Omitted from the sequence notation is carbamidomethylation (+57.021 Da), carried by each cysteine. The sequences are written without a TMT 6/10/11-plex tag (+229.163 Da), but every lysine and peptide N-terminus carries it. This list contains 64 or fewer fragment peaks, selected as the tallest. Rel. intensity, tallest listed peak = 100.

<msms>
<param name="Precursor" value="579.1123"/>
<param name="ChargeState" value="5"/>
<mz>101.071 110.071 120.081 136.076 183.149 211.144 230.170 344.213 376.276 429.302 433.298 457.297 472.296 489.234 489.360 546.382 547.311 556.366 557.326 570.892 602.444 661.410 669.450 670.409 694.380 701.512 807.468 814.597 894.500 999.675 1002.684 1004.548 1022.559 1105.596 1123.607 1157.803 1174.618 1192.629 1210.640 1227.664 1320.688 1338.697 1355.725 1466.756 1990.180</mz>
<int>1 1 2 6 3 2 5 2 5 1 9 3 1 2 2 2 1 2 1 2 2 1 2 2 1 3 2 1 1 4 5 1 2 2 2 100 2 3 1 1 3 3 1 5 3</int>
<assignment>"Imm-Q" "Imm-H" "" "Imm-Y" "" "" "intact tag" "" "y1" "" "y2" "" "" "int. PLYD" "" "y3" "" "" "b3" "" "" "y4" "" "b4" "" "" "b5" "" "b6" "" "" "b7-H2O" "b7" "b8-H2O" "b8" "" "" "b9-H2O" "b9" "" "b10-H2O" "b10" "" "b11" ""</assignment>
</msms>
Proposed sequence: AQQIHSQTSQQYPLYDLDLGK, probability 99%
Modified residues: only the fixed ones; Molecular formula: C123[13C]8H205N31[15N]2O40; Share of listed intensity explained: 29%; Protein match: Desmoplakin (DSP, P15924); Residues: 835-855; Species: Homo sapiens; Precursor neutral mass: 2890.525 Da

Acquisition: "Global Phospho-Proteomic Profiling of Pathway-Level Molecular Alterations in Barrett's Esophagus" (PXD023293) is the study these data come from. Origin (species): Homo sapiens. The enzyme used for digestion was trypsin. Spectra from Q Exactive HF-X. Fragment m/z values are singly charged equivalents where a charge could be assigned, and as recorded otherwise.